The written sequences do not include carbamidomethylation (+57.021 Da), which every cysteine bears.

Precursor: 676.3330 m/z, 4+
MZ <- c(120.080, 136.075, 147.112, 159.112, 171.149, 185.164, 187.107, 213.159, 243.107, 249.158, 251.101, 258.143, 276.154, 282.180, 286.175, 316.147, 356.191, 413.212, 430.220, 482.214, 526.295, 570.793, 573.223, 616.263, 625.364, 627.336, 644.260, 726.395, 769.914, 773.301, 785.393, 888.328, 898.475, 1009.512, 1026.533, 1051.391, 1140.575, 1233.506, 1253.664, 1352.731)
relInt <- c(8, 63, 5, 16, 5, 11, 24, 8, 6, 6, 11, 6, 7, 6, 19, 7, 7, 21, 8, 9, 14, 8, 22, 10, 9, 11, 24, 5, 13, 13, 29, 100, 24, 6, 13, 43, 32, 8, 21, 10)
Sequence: [Formyl]-RMPCAEDYLSVVLNQLCVLHEK
Est. probability: 85%
Alternative assignments: none of these (15%)
Molecular formula: C116H188N32O36S3 | Precursor mass error: +0.1 ppm | Matched intensity: 91% | Bonds covered: 18 of 21 | Precursor neutral mass: 2701.303 Da
Assigned peaks:
- y(1), 147.11
- y(2), 276.15
- y(3), 413.21
- y(4), 526.30
- y(5), 625.36
- y(6), 785.39
- y(7), 898.48
- y(8), 1026.53
- y(9), 1140.58
- y(9)++, 570.79
- y(10), 1253.66
- y(10)++, 627.34
- y(11), 1352.73
- y(12)++, 726.40
- y(13)++, 769.91
- b(4), 573.22
- b(5), 644.26
- b(6), 773.30
- b(7), 888.33
- b(8), 1051.39
- y(2)-H2O, 258.14
- y(8)-NH3, 1009.51
- b(10)-H2O, 1233.51
- a(5), 616.26
- int. SV-CO, 159.11
- int. VL-CO, 185.16
- int. SV, 187.11
- int. VL, 213.16
- int. NQ, 243.11
- int. SVV, 286.18
- int. LNQ, 356.19
- imm Y, 136.08

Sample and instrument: Sample species: Homo sapiens. Conditions of this sample: material: serum; clinical group: HLA-conferred type 1 diabetes risk; time: time of delivery. The peptides result from digestion with trypsin. Note that the data were acquired on Q Exactive HF with HCD fragmentation.